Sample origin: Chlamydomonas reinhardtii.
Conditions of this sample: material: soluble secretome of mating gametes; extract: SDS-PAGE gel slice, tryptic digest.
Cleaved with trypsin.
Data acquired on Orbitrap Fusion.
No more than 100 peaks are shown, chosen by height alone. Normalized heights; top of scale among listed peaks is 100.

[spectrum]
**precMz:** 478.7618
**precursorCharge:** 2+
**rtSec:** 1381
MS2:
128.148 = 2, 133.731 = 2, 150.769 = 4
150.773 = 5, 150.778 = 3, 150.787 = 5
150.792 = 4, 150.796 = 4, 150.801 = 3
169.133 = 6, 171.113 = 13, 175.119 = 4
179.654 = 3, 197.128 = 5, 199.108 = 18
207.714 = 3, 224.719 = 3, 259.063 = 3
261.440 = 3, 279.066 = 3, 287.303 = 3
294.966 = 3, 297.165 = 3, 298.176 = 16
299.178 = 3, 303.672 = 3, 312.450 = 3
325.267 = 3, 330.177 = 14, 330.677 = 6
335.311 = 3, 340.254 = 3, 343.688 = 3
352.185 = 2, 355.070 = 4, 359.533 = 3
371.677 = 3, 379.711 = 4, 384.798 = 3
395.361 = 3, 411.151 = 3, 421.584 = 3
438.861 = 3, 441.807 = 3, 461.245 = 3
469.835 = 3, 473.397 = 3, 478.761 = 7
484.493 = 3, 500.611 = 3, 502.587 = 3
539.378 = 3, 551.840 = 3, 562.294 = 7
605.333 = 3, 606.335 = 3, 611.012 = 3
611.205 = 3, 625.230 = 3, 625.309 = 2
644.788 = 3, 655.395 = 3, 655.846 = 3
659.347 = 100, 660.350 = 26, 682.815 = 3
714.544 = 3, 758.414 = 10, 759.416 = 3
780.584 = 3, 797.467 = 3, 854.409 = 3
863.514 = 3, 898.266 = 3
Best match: TPVPTGTQR (firm)
PTMs: none; Molecular formula: C40H69N13O14; Calculated mass: 955.5087 Da; Precursor error: +0.4 ppm; Backbone bonds with an ion: 5 of 8; Observed mass: 955.509 Da; Order not fixed by the main ion series: T1-P2, G6-Q8
Marked peaks: 175.119 -> y1, 461.245 -> y4, 562.294 -> y5, 659.347 -> y6, 330.177 -> y6++, 758.414 -> y7, 379.711 -> y7++, 199.108 -> b2, 298.176 -> b3, 171.113 -> a2, 478.761 -> prec++, 169.133 -> int PV-CO, 197.128 -> int PV, 299.178 -> b3 13C, 330.677 -> y6++ 13C, 660.350 -> y6 13C, 759.416 -> y7 13C